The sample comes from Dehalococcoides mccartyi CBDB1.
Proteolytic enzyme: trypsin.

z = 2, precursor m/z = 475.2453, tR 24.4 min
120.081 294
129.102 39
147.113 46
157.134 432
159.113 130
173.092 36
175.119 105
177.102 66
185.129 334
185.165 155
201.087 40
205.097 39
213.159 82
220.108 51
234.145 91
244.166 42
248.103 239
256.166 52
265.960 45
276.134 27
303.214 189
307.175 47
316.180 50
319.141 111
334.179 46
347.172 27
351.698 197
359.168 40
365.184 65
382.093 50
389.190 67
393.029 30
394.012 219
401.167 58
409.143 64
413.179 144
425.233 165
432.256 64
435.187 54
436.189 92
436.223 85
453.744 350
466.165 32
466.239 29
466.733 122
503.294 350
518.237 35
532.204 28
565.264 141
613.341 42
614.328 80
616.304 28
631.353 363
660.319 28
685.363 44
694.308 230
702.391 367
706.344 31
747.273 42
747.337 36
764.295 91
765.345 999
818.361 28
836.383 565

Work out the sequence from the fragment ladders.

At charge 2+, a precursor m/z of 475.2453 gives a neutral mass of 948.476 Da.

Start at 19.018 (water plus a proton) and follow the y series from the C-terminus:
y1 175.119: +156.101 = R
y2 303.214: +128.095 = K
y3 432.256: +129.042 = E
y4 503.294: +71.038 = A
y5 631.353: +128.059 = Q
y6 702.391: +71.038 = A
Intact peptide (MH+) less the final y ion: 247.09 = an unread stretch

Here is the b series, read from the N-terminus and starting from a proton (1.007):
b? 248.103: +247.096 = an unread stretch
b? 319.141: +71.038 = A
b? 518.237: +199.096 = a gap, perhaps A + Q
The last b ion falls 413.24 short of MH+ minus water, which corresponds to an unread stretch

Result: [gap 247.096]AQAEKR, incomplete where a mass is shown.

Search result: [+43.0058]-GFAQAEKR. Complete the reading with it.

[+43.0058]-GF accounts for the 247.096 gap (calc. 247.096).
Peptide mass: 948.478 Da (calculated).

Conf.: fairly high, 85%
Annotation:
* 175.12 = y1
* 303.21 = y2
* 432.26 = y3
* 503.29 = y4
* 631.35 = y5
* 316.18 = y5²⁺
* 702.39 = y6
* 351.70 = y6²⁺
* 425.23 = y7²⁺
* 248.10 = b2
* 319.14 = b3
* 518.24 = b5
* 613.34 = y5-H2O
* 614.33 = y5-NH3
* 307.18 = y5-H2O²⁺
* 685.36 = y6-NH3
* 220.11 = a2
* 466.24 = parent-H2O²⁺
* 466.73 = parent-NH3²⁺
* 347.17 = internal-FAQ
* 120.08 = immonium F